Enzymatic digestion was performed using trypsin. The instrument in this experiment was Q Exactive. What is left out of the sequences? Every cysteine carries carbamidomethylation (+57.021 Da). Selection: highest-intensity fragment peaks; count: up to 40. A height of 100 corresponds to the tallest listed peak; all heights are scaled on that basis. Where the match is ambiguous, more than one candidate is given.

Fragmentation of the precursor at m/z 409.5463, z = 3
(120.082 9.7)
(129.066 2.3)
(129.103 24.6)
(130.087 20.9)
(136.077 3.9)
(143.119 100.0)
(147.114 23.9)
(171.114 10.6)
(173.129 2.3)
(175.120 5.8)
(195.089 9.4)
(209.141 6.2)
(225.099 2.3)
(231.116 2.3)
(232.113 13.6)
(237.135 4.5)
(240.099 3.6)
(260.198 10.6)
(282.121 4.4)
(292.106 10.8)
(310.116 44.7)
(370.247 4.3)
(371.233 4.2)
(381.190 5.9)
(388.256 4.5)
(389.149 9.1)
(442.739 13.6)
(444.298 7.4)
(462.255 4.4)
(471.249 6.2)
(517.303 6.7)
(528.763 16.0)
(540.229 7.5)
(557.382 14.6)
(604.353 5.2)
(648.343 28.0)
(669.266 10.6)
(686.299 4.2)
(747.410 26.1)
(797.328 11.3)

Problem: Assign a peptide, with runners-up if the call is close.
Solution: GLDGHVMEQLK, 99%

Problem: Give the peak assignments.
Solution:
129.103: y1-H2O
130.087: y1-NH3
143.119: a2
147.114: y1
171.114: b2
195.089: int. GH
209.141: int. HV-CO
231.116: int. VM
237.135: int. HV
260.198: y2
310.116: int. DGH
370.247: y3-H2O
371.233: y3-NH3
388.256: y3
389.149: int. MEQ
442.739: y7²⁺
471.249: y8²⁺
517.303: y4
528.763: y9²⁺
648.343: y5
747.410: y6